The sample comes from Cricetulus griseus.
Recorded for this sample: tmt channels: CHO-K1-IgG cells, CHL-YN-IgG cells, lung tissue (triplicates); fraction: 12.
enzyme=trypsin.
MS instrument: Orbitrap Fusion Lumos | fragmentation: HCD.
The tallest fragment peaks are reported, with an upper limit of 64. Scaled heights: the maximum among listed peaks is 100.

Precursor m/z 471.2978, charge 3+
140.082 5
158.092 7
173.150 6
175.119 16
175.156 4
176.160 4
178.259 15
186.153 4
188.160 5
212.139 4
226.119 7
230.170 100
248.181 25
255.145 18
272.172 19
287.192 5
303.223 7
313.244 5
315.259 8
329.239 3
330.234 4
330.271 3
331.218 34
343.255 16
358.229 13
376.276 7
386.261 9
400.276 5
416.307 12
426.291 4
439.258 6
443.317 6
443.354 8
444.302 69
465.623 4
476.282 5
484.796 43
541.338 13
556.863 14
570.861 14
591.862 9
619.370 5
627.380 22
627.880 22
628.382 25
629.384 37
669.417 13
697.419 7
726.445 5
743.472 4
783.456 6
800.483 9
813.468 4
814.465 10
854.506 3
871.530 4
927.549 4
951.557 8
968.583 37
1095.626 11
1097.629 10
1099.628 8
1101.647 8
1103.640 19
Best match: [TMT6plex]-TLPQNK[TMT6plex]PR
Est. probability: 99%
Could also be: none found
Mods: a TMT 6/10/11-plex tag on the N-terminus and a TMT 6/10/11-plex tag on K6
Precursor error: +0.2 ppm
Matched intensity: 54%
Backbone bonds with an ion: 7 of 7
Fragment ions: 230.170 -> cleaved tag | 444.302 -> b2 | 484.796 -> y6++ | 968.583 -> y6 | 331.218 -> b1 | 272.172 -> y2 | 255.145 -> y2-NH3 | 175.119 -> y1 | 570.861 -> b6++ | 541.338 -> y7++ | 669.417 -> b4 | 416.307 -> a2 | 951.557 -> y6-NH3 | 158.092 -> y1-NH3 | 226.119 -> internal PQ | 697.419 -> internal PQNK[TMT6plex] | 303.223 -> a1 | 783.456 -> b5 | 476.282 -> y6-NH3++ | 726.445 -> y4-NH3 | 743.472 -> y4 | 426.291 -> b2-H2O | 465.623 -> p-NH3+++ | 871.530 -> y5 | 854.506 -> y5-NH3